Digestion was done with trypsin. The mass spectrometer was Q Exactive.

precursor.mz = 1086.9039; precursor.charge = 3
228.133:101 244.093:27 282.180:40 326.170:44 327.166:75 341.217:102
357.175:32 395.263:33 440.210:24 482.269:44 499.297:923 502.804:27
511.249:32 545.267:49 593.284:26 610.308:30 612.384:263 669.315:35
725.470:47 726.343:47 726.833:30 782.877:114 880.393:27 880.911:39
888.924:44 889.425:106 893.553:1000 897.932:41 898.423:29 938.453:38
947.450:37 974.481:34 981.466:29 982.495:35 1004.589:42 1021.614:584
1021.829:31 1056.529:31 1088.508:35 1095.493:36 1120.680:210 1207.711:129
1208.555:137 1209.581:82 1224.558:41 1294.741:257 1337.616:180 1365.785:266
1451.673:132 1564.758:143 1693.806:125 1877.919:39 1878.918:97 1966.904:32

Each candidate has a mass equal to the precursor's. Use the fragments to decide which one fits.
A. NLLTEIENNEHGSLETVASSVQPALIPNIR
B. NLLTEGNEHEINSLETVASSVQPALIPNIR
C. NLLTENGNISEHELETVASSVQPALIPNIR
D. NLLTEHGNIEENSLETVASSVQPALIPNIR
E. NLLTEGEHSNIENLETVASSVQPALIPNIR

Option E: NLLTEGEHSNIENLETVASSVQPALIPNIR. Matched b and y ions per candidate: 18 for A, 18 for B, 19 for C, 18 for D and 22 for E.

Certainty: 99%
What each peak is:
893.553	y8
499.297	y4
1021.614	y9
1365.785	y13
612.384	y5
1294.741	y12
1120.680	y10
1337.616	b12
1564.758	b14
1451.673	b13
1207.711	y11
1693.806	b15
782.877	b14++
889.425	b16-NH3++
341.217	b3
228.133	b2
726.343	b13++
725.470	y6
482.269	y4-NH3
888.924	b16-H2O++
1004.589	y9-NH3
897.932	b16++
282.180	PAL internal
938.453	b17-H2O++
947.450	b17++
1095.493	b10
669.315	b12++
974.481	b18-NH3++
395.263	PALI internal
357.175	NIE internal
610.308	b6-H2O
981.466	b9
244.093	EN internal
502.804	y9-NH3++